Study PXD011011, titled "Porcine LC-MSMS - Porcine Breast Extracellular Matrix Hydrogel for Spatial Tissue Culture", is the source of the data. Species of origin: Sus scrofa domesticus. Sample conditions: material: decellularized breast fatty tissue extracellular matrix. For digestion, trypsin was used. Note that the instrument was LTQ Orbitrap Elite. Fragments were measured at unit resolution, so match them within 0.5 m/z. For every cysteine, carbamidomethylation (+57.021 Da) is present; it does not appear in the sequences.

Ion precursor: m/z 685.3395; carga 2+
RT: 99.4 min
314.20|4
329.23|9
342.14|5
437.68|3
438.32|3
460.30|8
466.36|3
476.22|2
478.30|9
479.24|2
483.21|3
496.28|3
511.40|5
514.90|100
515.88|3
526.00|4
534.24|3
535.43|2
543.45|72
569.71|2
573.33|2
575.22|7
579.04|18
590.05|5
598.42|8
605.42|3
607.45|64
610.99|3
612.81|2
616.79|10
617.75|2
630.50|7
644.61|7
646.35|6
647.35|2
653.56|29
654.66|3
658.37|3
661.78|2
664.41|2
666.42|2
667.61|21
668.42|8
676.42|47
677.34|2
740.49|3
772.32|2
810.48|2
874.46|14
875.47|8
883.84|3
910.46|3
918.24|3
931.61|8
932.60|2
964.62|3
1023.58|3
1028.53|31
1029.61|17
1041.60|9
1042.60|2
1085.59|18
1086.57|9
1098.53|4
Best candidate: GVGAGPGPM(ox)GLMGPR, very strong, 99%
Modified residues: oxidation on M9
Molecular formula: C57H96N18O17S2
Calculated monoisotopic mass: 1368.6642 Da
Precursor mass error: +0.2 ppm
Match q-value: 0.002
Source protein: Alpha2 chain of type I collagen (COL1A2, A0A1S7J1Y9)
Protein positions: 85-99
Order not shown by the fragments: G1-V2, P6-G7, P8-M9, P14-R15
Assignments: a5 at 314.20 | y3 at 329.23 | b5 at 342.14 | y4 at 460.30 | b7-H2O at 478.30 | b7-H2O iso1 at 479.24 | b7 at 496.28 | y10++ at 514.90 | y11++ at 543.45 | y5 at 573.33 | y12++ at 579.04 | y13++ at 607.45 | y6 at 630.50 | p-H2O++ at 676.42 | b9 at 740.49 | y8 at 874.46 | y8 iso1 at 875.47 | b11 at 910.46 | b12-H2O at 1023.58 | y10 at 1028.53 | y10 iso1 at 1029.61 | b12 at 1041.60 | b12 iso1 at 1042.60 | y11 at 1085.59 | y11 iso1 at 1086.57 | b13 at 1098.53